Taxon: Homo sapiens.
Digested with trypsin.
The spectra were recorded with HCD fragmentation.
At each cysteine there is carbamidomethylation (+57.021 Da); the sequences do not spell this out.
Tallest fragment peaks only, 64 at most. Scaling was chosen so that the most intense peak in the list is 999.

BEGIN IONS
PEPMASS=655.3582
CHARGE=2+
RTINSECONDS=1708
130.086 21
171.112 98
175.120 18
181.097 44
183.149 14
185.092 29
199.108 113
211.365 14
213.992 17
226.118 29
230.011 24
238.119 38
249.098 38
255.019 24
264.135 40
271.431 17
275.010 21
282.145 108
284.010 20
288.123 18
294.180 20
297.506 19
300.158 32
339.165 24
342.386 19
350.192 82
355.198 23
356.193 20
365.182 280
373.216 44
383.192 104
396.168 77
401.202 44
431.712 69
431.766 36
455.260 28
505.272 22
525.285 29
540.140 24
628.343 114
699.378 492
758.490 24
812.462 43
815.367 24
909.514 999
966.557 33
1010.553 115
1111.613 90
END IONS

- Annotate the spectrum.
  175.12 [y_1+ +R] | 373.22 [y_3+ +PT] | 699.38 [y_6+ +PQT] | 350.19 [y_6++] | 812.46 [y_7+ +L] | 909.51 [y_8+ +P] | 455.26 [y_8++] | 1010.55 [y_9+ +T] | 1111.61 [y_10+ +T] | 199.11 [b_2+ +TP] | 300.16 [b_3+ +T] | 401.20 [b_4+ +T] | 356.19 [y_3-NH3+] | 181.10 [b_2-H2O+] | 282.15 [b_3-H2O+] | 383.19 [b_4-H2O+] | 171.11 [a_2+] | 226.12 [int PQ]

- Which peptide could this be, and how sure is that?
  1. TPTTPLPQTPTR (near certain, 99%)

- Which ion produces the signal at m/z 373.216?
  The identity of the m/z 373.216 peak is y_3+: the last 3 residues (PTR), charge 1+.

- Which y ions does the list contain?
  y1, y3, y6, y7, y8, y9 and y10.

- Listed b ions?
  b2, b3 and b4.